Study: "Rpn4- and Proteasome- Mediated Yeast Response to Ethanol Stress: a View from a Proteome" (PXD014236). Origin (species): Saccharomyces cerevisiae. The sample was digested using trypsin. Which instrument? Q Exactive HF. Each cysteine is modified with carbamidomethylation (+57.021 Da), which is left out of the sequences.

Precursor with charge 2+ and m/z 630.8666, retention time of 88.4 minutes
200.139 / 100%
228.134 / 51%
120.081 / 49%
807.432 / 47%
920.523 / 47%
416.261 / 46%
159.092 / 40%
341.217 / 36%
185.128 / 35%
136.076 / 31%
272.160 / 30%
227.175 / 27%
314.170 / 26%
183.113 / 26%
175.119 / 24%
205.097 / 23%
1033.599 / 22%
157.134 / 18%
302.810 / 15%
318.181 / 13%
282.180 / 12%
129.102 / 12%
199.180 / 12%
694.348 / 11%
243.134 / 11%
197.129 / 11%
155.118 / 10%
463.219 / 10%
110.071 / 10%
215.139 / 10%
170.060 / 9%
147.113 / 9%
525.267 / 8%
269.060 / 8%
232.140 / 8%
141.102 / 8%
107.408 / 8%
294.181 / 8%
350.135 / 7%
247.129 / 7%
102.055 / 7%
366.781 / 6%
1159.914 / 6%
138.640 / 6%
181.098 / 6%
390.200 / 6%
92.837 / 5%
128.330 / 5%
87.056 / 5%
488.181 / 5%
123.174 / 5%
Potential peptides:
#1 NLIILYDAIGR, firm
Molecular formula: C58H97N15O16
Cleavages seen: 7 of 10
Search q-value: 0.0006
From protein: Importin subunit beta-2 (KAP104, P38217)
Residues: 562-572
Organism: Saccharomyces cerevisiae
Measured neutral mass: 1259.719 Da
Order not fixed by the main ion series: N1-L2, Y6-D7, A8-I9
Fragment annotation:
- 200.14: a2
- 228.13: b2
- 807.43: y7
- 920.52: y8
- 416.26: y4
- 341.22: b3
- 185.13: int(AI)
- 136.08: imm. Y
- 227.18: int(LI)
- 175.12: y1
- 1033.60: y9
- 157.13: int(AI-28)
- 199.18: int(LI-28)
- 694.35: y6
- 463.22: int(LYDA)
- 232.14: y2
- 350.14: int(YDA)
- 87.06: a1